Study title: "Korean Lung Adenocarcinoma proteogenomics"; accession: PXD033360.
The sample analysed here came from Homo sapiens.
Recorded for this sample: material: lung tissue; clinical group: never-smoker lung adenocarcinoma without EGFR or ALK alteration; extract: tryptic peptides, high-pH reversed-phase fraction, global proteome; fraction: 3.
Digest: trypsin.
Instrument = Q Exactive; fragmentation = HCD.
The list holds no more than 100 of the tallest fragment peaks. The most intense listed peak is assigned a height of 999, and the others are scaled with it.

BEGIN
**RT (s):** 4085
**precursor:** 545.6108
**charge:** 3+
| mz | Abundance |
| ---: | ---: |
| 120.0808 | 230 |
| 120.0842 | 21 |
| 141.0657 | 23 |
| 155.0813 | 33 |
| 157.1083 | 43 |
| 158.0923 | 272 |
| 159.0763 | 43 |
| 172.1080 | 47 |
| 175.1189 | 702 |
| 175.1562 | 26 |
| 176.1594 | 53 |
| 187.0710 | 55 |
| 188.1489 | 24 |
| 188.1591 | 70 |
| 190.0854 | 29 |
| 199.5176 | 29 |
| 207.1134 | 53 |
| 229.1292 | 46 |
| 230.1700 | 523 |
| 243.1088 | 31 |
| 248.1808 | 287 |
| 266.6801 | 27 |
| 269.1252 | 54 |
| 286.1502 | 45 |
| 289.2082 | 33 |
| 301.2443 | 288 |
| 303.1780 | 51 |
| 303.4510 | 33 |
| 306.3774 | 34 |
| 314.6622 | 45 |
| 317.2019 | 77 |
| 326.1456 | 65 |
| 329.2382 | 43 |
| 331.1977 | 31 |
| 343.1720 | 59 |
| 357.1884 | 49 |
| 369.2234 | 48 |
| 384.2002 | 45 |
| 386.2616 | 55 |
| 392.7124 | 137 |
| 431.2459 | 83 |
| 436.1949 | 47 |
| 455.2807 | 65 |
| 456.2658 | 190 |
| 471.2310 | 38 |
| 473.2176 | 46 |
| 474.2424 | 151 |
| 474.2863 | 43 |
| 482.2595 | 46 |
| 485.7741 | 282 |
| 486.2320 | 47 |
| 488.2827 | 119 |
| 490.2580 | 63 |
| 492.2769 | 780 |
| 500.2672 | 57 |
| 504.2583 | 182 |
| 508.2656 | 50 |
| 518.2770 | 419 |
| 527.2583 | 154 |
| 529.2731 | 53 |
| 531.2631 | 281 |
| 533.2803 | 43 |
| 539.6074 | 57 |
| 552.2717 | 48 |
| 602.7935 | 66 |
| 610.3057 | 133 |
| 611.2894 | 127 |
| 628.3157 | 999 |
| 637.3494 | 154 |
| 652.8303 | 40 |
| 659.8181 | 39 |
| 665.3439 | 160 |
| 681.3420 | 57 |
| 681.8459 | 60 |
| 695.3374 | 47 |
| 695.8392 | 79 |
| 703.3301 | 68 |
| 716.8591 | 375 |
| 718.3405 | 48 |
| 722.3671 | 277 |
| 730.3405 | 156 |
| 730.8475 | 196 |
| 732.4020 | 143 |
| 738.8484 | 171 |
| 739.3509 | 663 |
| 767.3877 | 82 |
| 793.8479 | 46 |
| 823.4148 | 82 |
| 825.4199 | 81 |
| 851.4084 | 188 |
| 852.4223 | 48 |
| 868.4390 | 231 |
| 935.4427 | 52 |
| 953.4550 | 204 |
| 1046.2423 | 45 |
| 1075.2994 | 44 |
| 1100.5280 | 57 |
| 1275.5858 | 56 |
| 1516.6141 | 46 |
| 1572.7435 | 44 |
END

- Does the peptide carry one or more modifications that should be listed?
  Yes; a TMT 6/10/11-plex tag on the N-terminus.

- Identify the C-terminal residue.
  It is arginine (R).

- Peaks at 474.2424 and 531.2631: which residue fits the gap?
  A residue mass of 57.0215, that of glycine (G), matches the observed gap of 57.0207.

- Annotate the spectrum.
    175.1189 y1
  303.1780 y3
  474.2424 y6
  531.2631 y7
  628.3157 y8
  314.6622 y8++
  392.7124 y9++
  602.7935 y13++
  659.8181 y14++
  317.2019 b1
  431.2459 b2
  518.2770 b3
  665.3439 b4
  722.3671 b5
  851.4084 b6
  504.2583 b7++
  695.3374 b13++
  157.1083 y1-H2O
  158.0923 y1-NH3
  229.1292 y2-NH3
  286.1502 y3-NH3
  343.1720 y4-NH3
  611.2894 y8-NH3
  767.3877 y9-NH3
  384.2002 y9-NH3++
  953.4550 y11-NH3
  1100.5280 y12-NH3
  500.2672 b3-H2O
  289.2082 a1
  637.3494 a4
  823.4148 a6
  539.6074 precursor-H2O+++
  155.0813 int(PG)
  159.0763 int(GE-CO)
  187.0710 int(GE)
  243.1088 int(GGGA)
  269.1252 int(PGGG)
  326.1456 int(PGGGG)
  120.0808 imm. F
  230.1700 whole tag

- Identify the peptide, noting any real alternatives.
  [TMT6plex]-SNSFGERPGGGGGAR
ID confidence: confident, 99%

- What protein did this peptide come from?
  BAR/IMD domain-containing adapter protein 2-like 2 (BAIAP2L2, Q6UXY1), residues 313 to 327.

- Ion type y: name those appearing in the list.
  y1, y3, y6, y7, y8, y9, y13 and y14.

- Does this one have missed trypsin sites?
  No.

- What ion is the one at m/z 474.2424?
  mz=474.2424; ion=y6; description=the last 6 residues (GGGGAR), charge 1+